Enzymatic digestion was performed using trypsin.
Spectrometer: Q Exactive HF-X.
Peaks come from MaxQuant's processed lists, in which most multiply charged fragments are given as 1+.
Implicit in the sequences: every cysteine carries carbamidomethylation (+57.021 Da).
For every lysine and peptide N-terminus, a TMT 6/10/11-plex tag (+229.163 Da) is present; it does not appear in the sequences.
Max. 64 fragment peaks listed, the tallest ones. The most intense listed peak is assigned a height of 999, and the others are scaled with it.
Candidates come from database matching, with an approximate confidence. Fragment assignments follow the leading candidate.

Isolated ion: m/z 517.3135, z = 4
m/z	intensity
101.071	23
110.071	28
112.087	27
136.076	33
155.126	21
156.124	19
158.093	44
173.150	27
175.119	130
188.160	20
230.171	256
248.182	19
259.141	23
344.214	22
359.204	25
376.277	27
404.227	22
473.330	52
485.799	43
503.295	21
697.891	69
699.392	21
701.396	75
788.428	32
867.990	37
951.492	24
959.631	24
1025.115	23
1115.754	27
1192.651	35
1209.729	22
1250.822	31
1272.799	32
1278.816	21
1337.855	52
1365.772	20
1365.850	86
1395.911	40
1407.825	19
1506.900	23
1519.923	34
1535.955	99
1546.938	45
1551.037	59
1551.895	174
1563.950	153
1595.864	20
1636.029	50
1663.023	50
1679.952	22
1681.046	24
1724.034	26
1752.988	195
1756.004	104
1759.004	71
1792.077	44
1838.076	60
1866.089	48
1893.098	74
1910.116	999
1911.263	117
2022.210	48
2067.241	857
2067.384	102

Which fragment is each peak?
m/z 175.119: y1 +R
m/z 404.227: y3 +QT
m/z 503.295: y4 +V
m/z 701.396: y6 +PT
m/z 788.428: y7 +S
m/z 951.492: y8 +Y
m/z 1365.772: y10 +GK
m/z 344.214: b1 +N
m/z 1115.754: b4 +KGK
m/z 1278.816: b5 +Y
m/z 1365.850: b6 +S
m/z 1563.950: b8 +PT
m/z 1663.023: b9 +V
m/z 158.093: y1-NH3
m/z 259.141: y2-NH3
m/z 1546.938: b8-NH3
m/z 1250.822: a5
m/z 1337.855: a6
m/z 1535.955: a8
m/z 101.071: Imm-Q
m/z 112.087: Imm-R-NH3
m/z 136.076: Imm-Y
m/z 230.171: cleaved tag

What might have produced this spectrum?
1. NKGKYSPTVQTR - 0.99

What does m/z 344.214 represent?
Peak at m/z 344.214, assigned b1: the first residue (N), charge 1+.

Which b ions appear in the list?
b1, b4, b5, b6, b8 and b9.

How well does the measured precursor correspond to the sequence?
Since the calculated m/z is 517.3136, the error works out to -0.2 ppm.

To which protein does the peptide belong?
Periplakin (PPL, O60437), residues 9 to 20.